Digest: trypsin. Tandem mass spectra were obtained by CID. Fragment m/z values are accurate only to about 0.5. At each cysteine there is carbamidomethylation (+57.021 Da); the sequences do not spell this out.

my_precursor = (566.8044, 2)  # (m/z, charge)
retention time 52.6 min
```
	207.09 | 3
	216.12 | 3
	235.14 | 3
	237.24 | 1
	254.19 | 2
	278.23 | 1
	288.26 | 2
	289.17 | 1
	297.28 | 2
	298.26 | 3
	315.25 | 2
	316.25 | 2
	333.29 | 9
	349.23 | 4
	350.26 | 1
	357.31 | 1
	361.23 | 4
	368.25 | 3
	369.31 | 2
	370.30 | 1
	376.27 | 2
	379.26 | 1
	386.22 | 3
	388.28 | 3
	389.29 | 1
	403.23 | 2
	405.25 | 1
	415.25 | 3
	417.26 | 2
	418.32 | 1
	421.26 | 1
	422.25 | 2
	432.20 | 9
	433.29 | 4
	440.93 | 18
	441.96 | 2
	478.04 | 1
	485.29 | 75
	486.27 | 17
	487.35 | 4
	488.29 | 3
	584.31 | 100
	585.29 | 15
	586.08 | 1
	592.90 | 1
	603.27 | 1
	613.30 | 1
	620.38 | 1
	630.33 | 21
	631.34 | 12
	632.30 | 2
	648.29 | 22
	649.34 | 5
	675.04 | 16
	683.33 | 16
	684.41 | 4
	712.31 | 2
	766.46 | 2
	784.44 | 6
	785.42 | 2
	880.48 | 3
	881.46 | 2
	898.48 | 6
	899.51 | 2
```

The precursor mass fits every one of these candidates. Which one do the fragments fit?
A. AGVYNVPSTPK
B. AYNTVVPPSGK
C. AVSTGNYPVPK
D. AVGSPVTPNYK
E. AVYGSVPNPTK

Option B, AYNTVVPPSGK. b and y ions with a match: 1 for A, 9 for B, 1 for C, 2 for D and 2 for E.

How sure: very strong
Ion assignments: 388.28 y4 | 485.29 y5 | 584.31 y6 | 683.33 y7 | 784.44 y8 | 898.48 y9 | 235.14 b2 | 349.23 b3 | 648.29 b6 | 333.29 y7-H2O++ | 880.48 y9-H2O | 440.93 y9-H2O++ | 432.20 b4-H2O | 630.33 b6-H2O | 207.09 a2 | 350.26 b3 M+1 | 389.29 y4 M+1 | 486.27 y5 M+1 | 585.29 y6 M+1 | 649.34 b6 M+1 | 684.41 y7 M+1 | 785.42 y8 M+1 | 899.51 y9 M+1